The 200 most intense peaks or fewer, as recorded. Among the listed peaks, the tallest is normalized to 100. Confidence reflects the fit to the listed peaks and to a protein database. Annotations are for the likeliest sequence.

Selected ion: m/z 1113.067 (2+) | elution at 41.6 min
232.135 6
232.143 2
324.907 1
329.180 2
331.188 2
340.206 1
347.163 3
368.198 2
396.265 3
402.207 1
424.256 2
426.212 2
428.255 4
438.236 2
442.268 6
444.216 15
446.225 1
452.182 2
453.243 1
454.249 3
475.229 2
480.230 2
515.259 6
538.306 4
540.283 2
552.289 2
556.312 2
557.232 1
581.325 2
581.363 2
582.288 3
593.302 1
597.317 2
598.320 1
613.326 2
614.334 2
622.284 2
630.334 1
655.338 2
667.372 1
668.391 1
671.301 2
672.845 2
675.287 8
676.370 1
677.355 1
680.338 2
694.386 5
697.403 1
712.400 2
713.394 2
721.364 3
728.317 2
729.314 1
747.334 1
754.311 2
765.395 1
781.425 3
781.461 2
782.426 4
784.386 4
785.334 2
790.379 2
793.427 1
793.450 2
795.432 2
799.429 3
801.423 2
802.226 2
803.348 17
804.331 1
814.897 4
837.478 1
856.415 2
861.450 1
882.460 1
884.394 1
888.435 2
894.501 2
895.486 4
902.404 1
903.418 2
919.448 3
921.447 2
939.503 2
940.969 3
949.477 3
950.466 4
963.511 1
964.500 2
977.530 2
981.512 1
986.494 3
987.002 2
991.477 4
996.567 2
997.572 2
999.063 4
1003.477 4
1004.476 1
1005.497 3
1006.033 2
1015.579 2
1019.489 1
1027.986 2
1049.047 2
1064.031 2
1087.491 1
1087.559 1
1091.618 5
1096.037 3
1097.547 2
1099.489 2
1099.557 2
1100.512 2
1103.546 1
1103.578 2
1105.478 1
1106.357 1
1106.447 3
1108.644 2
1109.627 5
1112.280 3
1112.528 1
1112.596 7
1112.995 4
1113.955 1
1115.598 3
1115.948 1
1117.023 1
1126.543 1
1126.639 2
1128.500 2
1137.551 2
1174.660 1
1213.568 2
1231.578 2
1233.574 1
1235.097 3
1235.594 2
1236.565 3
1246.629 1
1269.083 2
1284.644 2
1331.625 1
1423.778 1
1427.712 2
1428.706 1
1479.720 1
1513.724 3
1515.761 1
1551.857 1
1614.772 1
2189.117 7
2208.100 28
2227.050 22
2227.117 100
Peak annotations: no assignments
Possible peptides: no peptide assigned

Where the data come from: Sample organism: Caulobacter vibrioides NA1000. Experimental condition: strain: NA1000; material: whole cells. Digestion: trypsin. What were the spectra measured on? timsTOF Pro.